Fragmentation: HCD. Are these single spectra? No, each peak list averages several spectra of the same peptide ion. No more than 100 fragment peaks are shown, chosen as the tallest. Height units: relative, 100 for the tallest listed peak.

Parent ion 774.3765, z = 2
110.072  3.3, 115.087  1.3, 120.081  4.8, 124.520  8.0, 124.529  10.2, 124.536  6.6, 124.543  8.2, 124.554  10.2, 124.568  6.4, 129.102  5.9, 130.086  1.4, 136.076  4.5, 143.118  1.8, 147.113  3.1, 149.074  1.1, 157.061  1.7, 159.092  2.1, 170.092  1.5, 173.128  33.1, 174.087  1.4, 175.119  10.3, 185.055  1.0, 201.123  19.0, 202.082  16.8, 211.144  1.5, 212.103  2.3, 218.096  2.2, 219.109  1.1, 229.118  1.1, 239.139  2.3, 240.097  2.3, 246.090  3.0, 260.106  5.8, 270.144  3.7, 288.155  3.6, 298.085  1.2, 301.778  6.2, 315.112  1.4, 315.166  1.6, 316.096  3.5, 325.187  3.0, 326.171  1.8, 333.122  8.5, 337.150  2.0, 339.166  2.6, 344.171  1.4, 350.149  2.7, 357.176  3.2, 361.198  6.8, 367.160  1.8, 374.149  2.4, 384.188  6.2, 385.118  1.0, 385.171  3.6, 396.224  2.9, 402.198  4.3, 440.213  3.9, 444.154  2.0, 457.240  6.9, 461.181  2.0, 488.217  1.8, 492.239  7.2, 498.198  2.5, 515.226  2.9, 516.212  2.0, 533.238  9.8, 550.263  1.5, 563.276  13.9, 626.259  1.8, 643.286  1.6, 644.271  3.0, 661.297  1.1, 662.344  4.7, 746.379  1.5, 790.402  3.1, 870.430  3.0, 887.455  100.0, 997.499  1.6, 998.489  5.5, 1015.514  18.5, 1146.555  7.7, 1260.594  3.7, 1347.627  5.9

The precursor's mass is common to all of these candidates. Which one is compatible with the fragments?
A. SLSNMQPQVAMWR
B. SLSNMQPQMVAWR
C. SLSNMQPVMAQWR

Result: A, SLSNMQPQVAMWR. Matching b and y ions: 16 for A, 14 for B and 13 for C.

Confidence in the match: 99%
Peaks accounted for: 159.09 is W immonium, 173.13 is a2, 174.09 is int SN-CO, 175.12 is y1, 201.12 is b2, 202.08 is int SN, 218.10 is int NM-CO, 246.09 is int NM, 260.11 is int MQ, 270.14 is b3-H2O, 288.16 is b3, 315.11 is int SNM-H2O, 315.17 is int LSN, 325.19 is int PQV, 333.12 is int SNM, 344.17 is y2-NH3, 361.20 is y2, 374.15 is int NMQ, 384.19 is b4-H2O, 385.17 is b4-NH3, 396.22 is int PQVA, 402.20 is b4, 461.18 is int SNMQ, 492.24 is y3, 515.23 is b5-H2O, 516.21 is b5-NH3, 533.24 is b5, 563.28 is y4, 643.29 is b6-H2O, 644.27 is b6-NH3, 661.30 is b6, 662.34 is y5, 790.40 is y6, 870.43 is y7-NH3, 887.46 is y7, 998.49 is y8-NH3, 1015.51 is y8, 1146.56 is y9, 1260.59 is y10, 1347.63 is y11